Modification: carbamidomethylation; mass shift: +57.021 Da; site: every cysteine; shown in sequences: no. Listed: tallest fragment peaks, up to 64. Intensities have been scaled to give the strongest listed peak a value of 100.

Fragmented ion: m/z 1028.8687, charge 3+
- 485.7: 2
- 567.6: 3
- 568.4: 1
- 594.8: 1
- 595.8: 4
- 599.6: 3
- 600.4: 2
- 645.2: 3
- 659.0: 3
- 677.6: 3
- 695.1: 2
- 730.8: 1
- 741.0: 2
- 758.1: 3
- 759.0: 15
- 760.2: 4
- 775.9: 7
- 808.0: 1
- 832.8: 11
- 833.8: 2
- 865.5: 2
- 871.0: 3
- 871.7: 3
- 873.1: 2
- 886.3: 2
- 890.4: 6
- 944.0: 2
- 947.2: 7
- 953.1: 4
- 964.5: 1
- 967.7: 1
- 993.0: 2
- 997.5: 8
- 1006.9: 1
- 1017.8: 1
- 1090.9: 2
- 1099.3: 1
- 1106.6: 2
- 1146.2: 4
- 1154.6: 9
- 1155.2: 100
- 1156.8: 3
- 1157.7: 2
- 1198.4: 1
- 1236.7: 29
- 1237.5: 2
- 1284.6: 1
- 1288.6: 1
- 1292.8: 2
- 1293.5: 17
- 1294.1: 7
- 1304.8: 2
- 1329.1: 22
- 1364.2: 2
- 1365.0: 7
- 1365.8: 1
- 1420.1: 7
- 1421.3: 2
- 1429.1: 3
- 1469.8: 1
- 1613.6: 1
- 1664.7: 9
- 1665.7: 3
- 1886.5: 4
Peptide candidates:
1. AGVEAANYPFATIDPNVGVVEVPDERLNK, confident
Elemental formula: C137H214N36O45
Monoisotopic mass: 3083.5564 Da
Intensity explained: 69%
Backbone bonds with an ion: 13 of 28
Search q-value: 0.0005
From protein: Ribosome-binding ATPase YchF (ychF, A0A2T5IIE0)
Species: Trichococcus patagoniensis
Fragment annotation: 1155.2 (y21(2+)), 1236.7 (y22(2+)), 1329.1 (y24(2+)), 1293.5 (y23(2+)), 759.0 (b15(2+) or b8-NH3), 832.8 (y15(2+)), 1664.7 (y15), 997.5 (y18(2+)), 775.9 (b8), 890.4 (y16(2+)), 1886.5 (b19), 758.1 (b8-H2O), 1665.7 (y15 M+1), 659.0 (y5), 1429.1 (y26(2+)), 871.0 (y7), 599.6 (y10(2+)), 677.6 (y12(2+)), 944.0 (b19(2+)), 865.5 (b17(2+)), 485.7 (y8(2+))

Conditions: The analysed material came from Trichococcus patagoniensis. Sample conditions: strain: DSM 18806T; material: cells; treatment: growth at 0 °C; extract: French press lysate, in-gel tryptic digest; fraction: gel slice c. Digestion: trypsin. These are CID spectra acquired on LTQ Orbitrap. Expect fragment mass errors of up to 0.5 m/z.